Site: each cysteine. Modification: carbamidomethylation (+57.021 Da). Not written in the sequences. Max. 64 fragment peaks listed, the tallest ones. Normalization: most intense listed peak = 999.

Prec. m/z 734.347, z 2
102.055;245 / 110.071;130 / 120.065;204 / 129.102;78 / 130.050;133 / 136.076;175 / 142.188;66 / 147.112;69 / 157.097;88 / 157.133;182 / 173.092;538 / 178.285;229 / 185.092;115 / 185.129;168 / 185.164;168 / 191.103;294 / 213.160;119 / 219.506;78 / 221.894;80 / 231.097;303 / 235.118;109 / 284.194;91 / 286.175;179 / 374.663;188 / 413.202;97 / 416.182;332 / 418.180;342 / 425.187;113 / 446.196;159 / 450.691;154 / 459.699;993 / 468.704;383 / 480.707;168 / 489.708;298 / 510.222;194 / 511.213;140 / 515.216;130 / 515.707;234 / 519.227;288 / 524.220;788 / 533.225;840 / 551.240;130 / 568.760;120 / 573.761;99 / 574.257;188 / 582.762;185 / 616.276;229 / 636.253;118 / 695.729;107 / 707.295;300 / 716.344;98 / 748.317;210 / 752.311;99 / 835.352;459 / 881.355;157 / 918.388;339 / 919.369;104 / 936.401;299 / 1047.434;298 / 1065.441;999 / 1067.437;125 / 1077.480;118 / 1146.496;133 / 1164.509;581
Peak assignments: 102.055 y1-H2O, 110.071 H immonium, 120.065 y1, 157.097 a2, 157.133 IA-CO internal, 173.092 y2-H2O, 185.092 b2, 185.129 IA internal, 185.164 VI-CO internal, 191.103 y2, 213.160 VI internal, 231.097 TE internal, 235.118 PH internal, 286.175 y3-H2O, 418.180 b8²⁺, 459.699 b9-H2O²⁺, 468.704 b9²⁺, 524.220 b10-H2O²⁺, 533.225 b10²⁺, 582.762 b11²⁺, 636.253 b6, 707.295 b7, 835.352 b8, 918.388 b9-H2O, 919.369 b9-NH3, 936.401 b9, 1047.434 b10-H2O, 1065.441 b10, 1146.496 b11-H2O, 1164.509 b11
Rank 1: SPGPHCAQTEVIAT
Match confidence: 0.99
Elemental formula: C61H98N18O22S | Intensity explained: 66% | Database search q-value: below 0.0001 | Neutral mass: 1466.679 Da | Termini: one end was not made by the enzyme | Residues the ladder does not order: S1-P2, G3-C6

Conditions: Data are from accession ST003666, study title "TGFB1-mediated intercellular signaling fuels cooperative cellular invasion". organism=Homo sapiens. Sample conditions: material: conditioned medium; strain: leader subpopulation. Digestion enzyme: trypsin. The instrument in this experiment was Thermo Orbitrap Fusion Lumos Tribrid; ions were fragmented by HCD.